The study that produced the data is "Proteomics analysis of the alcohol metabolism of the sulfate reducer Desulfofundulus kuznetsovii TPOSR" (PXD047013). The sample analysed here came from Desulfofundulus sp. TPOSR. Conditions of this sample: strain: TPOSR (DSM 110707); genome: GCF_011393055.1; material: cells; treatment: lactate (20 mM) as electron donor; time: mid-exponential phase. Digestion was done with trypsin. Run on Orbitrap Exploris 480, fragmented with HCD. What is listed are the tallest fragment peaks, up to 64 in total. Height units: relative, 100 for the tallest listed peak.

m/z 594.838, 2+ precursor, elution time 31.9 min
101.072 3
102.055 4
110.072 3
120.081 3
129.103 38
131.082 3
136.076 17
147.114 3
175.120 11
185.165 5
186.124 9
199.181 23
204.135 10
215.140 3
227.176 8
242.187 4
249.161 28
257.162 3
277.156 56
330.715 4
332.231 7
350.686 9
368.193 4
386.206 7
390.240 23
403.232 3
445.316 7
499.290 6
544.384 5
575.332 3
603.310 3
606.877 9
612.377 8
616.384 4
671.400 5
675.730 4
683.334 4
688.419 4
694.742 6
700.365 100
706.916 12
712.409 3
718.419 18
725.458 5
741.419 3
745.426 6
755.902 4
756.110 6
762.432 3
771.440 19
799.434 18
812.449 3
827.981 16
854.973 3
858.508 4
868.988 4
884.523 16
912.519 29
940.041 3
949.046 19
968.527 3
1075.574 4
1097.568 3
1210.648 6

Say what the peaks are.
y1 +R 175.120, y3 +LD 403.232, y5 +AE 603.310, y6 +P 700.365, y6^2+ 350.686, y7 +V 799.434, y8 +L 912.519, y9 +Y 1075.574, b2 +LY 277.156, b3 +L 390.240, y3-NH3 386.206, y6-NH3 683.334, a2 249.161, imm E 102.055, imm Y 136.076

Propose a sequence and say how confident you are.
LYLVPAELDR - confident

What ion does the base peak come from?
m/z 700.365 is y6: the last 6 residues (PAELDR), charge 1+.

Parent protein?
Adenosylhomocysteinase (ahcY, A0A1M6EJK1, Desulfofundulus thermosubterraneus), residues 377 to 386.

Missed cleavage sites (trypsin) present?
Missed sites: 0.

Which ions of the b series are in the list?
b2 and b3.